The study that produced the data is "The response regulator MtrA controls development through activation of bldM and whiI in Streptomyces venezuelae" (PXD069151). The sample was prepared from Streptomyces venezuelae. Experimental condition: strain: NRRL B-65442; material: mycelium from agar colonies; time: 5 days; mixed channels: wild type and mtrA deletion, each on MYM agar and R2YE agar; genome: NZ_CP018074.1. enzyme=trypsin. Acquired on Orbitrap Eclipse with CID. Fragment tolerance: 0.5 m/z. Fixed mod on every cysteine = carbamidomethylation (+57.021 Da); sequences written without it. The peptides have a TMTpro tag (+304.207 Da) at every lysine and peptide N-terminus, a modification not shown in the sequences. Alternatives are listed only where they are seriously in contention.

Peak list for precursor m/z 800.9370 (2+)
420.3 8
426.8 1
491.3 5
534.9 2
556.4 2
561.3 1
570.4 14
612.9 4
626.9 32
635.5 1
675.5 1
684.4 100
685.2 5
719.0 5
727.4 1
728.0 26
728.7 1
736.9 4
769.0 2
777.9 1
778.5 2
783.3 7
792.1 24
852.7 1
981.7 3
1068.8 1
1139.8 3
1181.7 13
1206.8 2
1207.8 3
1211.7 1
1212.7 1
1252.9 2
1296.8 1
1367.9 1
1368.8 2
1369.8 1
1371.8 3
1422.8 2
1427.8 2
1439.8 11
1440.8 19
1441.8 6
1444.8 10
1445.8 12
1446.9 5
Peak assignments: 1181.7 is y8, 420.3 is b1 +D, 981.7 is b3 +KE, 534.9 is b4^2 +S, 1139.8 is b5 +A, 570.4 is b5^2, 1252.9 is b6 +I, 626.9 is b6^2, 1367.9 is b7 +D, 684.4 is b7^2, 728.0 is b8^2 +S, 792.1 is precursor-H2O^2
Peptide call: DKESAIDSQ
Probability: 0.99
Modified residues: only the fixed ones | Explained intensity: 64% | Bond coverage: 7 of 8 | Measured neutral mass: 1599.859 Da | Termini: one end was not made by the enzyme | Order not shown by the fragments: K2-E3